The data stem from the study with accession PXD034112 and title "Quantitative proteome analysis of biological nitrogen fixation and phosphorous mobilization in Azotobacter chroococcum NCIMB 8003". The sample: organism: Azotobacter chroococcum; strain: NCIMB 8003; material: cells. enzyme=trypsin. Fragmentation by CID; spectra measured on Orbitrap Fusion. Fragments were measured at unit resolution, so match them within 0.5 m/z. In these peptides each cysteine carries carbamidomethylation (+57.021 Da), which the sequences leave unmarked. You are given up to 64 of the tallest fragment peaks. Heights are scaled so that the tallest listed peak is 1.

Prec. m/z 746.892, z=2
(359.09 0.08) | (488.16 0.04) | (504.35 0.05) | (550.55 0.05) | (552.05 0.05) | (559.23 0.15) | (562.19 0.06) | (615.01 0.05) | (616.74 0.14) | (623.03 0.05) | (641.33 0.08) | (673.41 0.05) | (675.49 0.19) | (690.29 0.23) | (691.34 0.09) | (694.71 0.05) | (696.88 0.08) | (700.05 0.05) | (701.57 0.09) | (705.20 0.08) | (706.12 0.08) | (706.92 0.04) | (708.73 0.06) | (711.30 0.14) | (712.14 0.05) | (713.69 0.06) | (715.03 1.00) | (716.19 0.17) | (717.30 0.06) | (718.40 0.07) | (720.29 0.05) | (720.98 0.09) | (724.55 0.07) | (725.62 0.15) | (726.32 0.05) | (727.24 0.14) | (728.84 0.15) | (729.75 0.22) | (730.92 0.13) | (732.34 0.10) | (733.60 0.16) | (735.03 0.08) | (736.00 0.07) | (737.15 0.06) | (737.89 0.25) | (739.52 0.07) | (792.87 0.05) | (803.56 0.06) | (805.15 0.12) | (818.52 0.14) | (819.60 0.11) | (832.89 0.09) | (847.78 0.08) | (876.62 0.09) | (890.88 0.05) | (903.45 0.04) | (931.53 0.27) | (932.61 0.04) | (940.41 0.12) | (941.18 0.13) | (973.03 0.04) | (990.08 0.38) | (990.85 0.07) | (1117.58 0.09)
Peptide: M[Oxidation]LDWLKSNTAAAR
Reliability: very high, 99%
Modifications: oxidation on M1; Molecular formula: C64H105N19O20S; Intensity explained: 24%; Bond coverage: 5 of 12; Observed mass: 1491.769 Da; Order not shown by the fragments: M1-L2, S7-R13
Fragment ions: 931.53 is y9, 737.89 is precursor-H2O^2, 690.29 is y7, 675.49 is b5, 559.23 is y10^2, 616.74 is y11^2, 818.52 is y8, 1117.58 is y10, 691.34 is y7 isotope, 562.19 is b4, 803.56 is b6, 932.61 is y9 isotope